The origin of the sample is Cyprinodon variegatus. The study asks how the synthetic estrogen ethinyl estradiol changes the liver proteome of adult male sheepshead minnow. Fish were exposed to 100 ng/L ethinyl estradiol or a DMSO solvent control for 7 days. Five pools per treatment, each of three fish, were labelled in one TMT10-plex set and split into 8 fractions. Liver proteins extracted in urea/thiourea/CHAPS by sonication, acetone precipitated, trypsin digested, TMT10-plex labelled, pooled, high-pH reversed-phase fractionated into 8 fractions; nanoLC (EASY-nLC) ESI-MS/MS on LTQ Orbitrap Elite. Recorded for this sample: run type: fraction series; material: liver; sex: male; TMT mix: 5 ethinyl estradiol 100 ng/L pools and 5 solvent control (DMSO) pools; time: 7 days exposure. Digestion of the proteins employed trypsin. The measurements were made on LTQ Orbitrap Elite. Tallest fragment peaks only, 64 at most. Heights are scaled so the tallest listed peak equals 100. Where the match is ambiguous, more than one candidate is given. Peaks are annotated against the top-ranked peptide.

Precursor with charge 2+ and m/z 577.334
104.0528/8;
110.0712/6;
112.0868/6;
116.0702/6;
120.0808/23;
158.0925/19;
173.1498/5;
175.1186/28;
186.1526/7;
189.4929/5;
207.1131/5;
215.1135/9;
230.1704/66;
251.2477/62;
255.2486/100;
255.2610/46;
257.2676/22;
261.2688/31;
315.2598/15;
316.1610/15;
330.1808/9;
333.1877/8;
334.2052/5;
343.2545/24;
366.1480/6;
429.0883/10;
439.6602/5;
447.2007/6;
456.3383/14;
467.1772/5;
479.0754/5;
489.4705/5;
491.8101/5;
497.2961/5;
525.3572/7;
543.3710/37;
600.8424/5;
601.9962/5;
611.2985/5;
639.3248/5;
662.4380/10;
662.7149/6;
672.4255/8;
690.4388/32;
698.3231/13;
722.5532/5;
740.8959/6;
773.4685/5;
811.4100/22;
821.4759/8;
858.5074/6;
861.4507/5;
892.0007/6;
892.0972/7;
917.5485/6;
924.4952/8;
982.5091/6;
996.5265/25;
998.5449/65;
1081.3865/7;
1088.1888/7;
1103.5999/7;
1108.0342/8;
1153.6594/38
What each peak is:
* 175.12 = y_1 +R
* 333.19 = y_3 +TG
* 611.30 = y_5 +FM
* 698.32 = y_6 +S
* 811.41 = y_7 +L
* 343.25 = b_1 +[+229.1629]-L
* 456.34 = b_2 +L
* 543.37 = b_3 +S
* 690.44 = b_4 +F
* 821.48 = b_5 +M
* 158.09 = y_1-NH3
* 215.11 = y_2-NH3
* 316.16 = y_3-NH3
* 447.20 = y_4-NH3
* 525.36 = b_3-H2O
* 672.43 = b_4-H2O
* 315.26 = a_1
* 1153.66 = p
* 366.15 = internal SFM
* 104.05 = Imm-M
* 112.09 = Imm-R-NH3
* 120.08 = Imm-F
* 230.17 = tag ion
ID: [+229.1629]-LLSFMTGR (99%)
Modified residues: a TMT 6/10/11-plex tag on the N-terminus
Formula: C49[13C]4H89N12[15N]O13S
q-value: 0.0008
Source protein: Histamine N-methyltransferase (A0A3Q2DCM0)
Species: Cyprinodon variegatus
Neutral mass: 1152.653 Da
Order not fixed by the main ion series: T6-G7